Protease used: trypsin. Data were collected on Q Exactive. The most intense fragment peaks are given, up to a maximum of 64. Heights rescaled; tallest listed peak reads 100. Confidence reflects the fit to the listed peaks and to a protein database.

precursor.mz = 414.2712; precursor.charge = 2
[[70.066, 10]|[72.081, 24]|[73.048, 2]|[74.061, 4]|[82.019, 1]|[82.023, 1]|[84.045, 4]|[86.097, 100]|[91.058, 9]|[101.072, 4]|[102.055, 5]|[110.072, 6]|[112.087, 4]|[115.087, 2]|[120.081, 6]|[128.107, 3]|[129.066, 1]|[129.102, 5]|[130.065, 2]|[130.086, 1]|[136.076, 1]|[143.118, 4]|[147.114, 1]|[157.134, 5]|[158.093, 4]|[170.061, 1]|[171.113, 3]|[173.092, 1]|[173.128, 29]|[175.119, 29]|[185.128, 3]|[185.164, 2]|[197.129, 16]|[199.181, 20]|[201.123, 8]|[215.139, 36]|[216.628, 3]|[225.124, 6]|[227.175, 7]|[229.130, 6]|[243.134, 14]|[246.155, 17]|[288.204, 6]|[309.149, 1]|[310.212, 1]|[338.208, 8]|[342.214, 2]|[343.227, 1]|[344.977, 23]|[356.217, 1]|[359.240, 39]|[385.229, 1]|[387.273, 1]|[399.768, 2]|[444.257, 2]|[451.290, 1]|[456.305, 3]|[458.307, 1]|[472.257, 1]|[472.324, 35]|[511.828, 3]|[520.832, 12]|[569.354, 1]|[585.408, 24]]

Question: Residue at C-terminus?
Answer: Arginine (R).

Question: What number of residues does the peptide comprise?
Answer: Number of residues: 7.

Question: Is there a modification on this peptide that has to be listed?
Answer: None to report.

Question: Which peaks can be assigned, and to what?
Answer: 84.045 = immonium E-H2O, 86.097 = immonium L/I, 102.055 = a1, 112.087 = immonium R-NH3, 157.134 = internal LA-CO, 158.093 = y1-NH3, 175.119 = y1, 185.128 = internal LA, 199.181 = internal LL-CO, 215.139 = a2, 225.124 = b2-H2O, 227.175 = internal LL, 229.130 = y2-NH3, 243.134 = b2, 246.155 = y2, 338.208 = b3-H2O, 342.214 = y3-NH3, 356.217 = b3, 359.240 = y3, 451.290 = b4-H2O, 472.324 = y4, 585.408 = y5

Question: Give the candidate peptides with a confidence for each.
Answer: ELLLLAR, probability 99%